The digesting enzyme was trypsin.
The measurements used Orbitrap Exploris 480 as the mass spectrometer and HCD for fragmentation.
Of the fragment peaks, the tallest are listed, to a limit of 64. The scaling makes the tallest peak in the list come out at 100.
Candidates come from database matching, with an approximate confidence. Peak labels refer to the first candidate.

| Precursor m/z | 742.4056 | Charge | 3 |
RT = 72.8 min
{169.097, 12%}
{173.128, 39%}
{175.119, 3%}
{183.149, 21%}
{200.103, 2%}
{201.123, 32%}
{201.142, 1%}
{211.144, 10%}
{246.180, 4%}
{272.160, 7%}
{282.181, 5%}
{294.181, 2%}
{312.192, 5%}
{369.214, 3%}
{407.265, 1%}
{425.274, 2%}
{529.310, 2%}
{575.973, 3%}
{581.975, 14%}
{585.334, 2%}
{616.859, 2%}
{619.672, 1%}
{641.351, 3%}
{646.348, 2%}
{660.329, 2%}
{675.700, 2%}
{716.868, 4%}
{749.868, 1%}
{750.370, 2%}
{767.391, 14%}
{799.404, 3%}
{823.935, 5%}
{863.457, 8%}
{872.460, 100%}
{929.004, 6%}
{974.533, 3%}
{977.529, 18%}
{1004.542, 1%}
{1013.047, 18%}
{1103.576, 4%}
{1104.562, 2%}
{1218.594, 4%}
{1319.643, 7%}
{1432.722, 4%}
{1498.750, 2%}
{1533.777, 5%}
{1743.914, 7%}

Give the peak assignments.
246.180 -> y2; 646.348 -> y5; 974.533 -> y9; 1103.576 -> y10; 1218.594 -> y11; 1319.643 -> y12; 660.329 -> y12(2+); 1432.722 -> y13; 716.868 -> y13(2+); 1533.777 -> y14; 767.391 -> y14(2+); 823.935 -> y15(2+); 1743.914 -> y16; 872.460 -> y16(2+); 929.004 -> y17(2+); 977.529 -> y18(2+); 1013.047 -> y19(2+); 675.700 -> y19(3+); 201.123 -> b2; 272.160 -> b3; 369.214 -> b4; 863.457 -> y16-H2O(2+); 1004.542 -> y19-NH3(2+); 173.128 -> a2; 169.097 -> internal AP; 183.149 -> internal PI-CO; 211.144 -> internal PI; 282.181 -> internal API; 294.181 -> internal PLT-H2O; 312.192 -> internal PLT; 425.274 -> internal IPLT; 641.351 -> internal PLTLTD

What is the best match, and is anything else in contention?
{"TVAPIPLTLTDETGAVRDEVK": "very strong"}